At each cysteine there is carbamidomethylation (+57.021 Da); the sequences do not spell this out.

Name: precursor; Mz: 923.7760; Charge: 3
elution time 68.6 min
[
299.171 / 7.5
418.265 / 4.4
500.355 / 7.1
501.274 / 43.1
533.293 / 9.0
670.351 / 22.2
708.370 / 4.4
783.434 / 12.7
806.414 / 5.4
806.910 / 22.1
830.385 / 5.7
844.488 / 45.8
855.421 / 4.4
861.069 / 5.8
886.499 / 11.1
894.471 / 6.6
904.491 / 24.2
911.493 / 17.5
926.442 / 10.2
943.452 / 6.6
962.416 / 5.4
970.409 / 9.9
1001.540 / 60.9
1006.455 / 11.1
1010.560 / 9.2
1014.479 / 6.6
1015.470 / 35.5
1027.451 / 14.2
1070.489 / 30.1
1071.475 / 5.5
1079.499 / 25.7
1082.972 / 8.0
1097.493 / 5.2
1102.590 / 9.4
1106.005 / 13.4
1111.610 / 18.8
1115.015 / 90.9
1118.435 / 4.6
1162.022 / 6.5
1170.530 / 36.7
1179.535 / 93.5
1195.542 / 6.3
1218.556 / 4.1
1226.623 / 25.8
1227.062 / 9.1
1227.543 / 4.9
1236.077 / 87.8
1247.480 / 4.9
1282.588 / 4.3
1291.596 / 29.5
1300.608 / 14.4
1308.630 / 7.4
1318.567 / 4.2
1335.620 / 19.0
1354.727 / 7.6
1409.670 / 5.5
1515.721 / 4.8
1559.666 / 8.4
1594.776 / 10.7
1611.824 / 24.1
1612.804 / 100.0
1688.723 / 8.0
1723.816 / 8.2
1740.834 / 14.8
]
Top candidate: VAQLEAQCQ(+0.98)EPCKDTVQIHDITGK (confidence 80%)
Neutral mass: 2768.306 Da
Matched peaks: 1179.535 (y20++), 1115.015 (y19++), 1236.077 (y21++), 1170.530 (y20-H2O++), 1015.470 (y17++), 1070.489 (y18-H2O++), 1291.596 (y22-NH3++), 1079.499 (y18++), 1611.824 (y14), 670.351 (y6), 1335.620 (y23++), 1111.610 (y10), 911.493 (y8), 1106.005 (y19-H2O++), 783.434 (y7), 1006.455 (y17-H2O++), 1594.776 (y14-NH3), 926.442 (y16-H2O++), 1010.560 (y9), 1227.062 (y21-H2O++), 533.293 (y5), 1723.816 (y15-NH3), 1354.727 (y12), 299.171 (b3), 894.471 (y8-NH3), 806.414 (y14++), 418.265 (y4)

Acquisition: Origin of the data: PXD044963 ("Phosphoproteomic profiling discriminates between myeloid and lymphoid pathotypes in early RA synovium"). Source species: Homo sapiens. Pilot study testing whether label-free phosphoproteome and total proteome profiling of small pre-treatment synovial biopsies from treatment-naive early rheumatoid arthritis patients can distinguish histological pathotypes and active kinase signalling. Eight biopsies were analysed, four of lymphoid and four of myeloid pathotype, and phosphosites were also correlated with clinical scores. Conditions of this sample: material: synovial tissue biopsy; clinical group: rheumatoid arthritis, myeloid pathotype; treatment: none (treatment-naive); extract: total proteome. The peptides come from proteins digested with trypsin. Instrument = Q Exactive.